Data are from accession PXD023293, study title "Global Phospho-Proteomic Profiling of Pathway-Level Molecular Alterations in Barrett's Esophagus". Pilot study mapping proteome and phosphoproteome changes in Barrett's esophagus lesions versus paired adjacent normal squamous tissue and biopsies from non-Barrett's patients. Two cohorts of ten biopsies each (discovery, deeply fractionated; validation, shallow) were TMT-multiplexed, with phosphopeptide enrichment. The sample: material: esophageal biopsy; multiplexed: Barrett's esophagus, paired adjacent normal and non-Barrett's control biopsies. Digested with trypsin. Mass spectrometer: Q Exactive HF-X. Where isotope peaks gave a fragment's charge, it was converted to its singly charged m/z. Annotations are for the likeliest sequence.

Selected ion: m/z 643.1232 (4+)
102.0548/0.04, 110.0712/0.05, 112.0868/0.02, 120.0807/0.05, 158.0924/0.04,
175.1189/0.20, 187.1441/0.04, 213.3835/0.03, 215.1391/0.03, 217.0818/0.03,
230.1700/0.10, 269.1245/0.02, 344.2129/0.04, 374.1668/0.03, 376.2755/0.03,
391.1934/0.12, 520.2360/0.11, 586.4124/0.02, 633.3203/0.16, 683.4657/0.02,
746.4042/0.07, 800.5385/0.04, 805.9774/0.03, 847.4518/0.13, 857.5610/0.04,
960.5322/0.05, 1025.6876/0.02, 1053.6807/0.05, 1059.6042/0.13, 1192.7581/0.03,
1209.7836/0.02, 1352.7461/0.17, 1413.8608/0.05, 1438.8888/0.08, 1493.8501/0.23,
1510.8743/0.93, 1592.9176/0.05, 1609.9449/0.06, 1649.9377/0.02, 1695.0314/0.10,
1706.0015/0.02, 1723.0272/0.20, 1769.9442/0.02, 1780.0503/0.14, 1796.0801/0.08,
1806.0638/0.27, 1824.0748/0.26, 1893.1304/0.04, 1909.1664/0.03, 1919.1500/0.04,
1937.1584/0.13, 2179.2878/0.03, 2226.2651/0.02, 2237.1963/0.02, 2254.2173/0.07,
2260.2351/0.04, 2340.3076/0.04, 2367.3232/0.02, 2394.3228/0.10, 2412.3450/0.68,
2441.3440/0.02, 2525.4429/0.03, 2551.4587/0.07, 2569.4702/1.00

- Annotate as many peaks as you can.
  y1 at 175.1189; y3 at 391.1934; y4 at 520.2360; y5 at 633.3203; y6 at 746.4042; y7 at 847.4518; y8 at 960.5322; y9 at 1059.6042; y16 at 1769.9442; y18 at 2226.2651; b1 at 344.2129; b3 at 800.5385; b4 at 857.5610; b6 at 1053.6807; b7 at 1209.7836; b10 at 1510.8743; b11 at 1609.9449; b12 at 1723.0272; b13 at 1824.0748; b14 at 1937.1584; b16 at 2179.2878; y1-NH3 at 158.0924; y3-NH3 at 374.1668; b7-NH3 at 1192.7581; b10-NH3 at 1493.8501; b11-NH3 at 1592.9176; b12-NH3 at 1706.0015; b13-H2O at 1806.0638; b14-H2O at 1919.1500; a6 at 1025.6876; a12 at 1695.0314; a13 at 1796.0801; a14 at 1909.1664; p at 2569.4702; int. LT-CO at 187.1441; int. LT at 215.1391; int. ES at 217.0818; E immonium at 102.0548; R-NH3 immonium at 112.0868; whole tag at 230.1700

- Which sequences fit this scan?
  * [+229.1629]-NVK[+229.1629]GPVREGDVLTLLESER 99%

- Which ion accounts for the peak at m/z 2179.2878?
  The peak at m/z 2179.2878 is the ion b16, which here means the first 16 residues (NVKGPVREGDVLTLLE), charge 1+.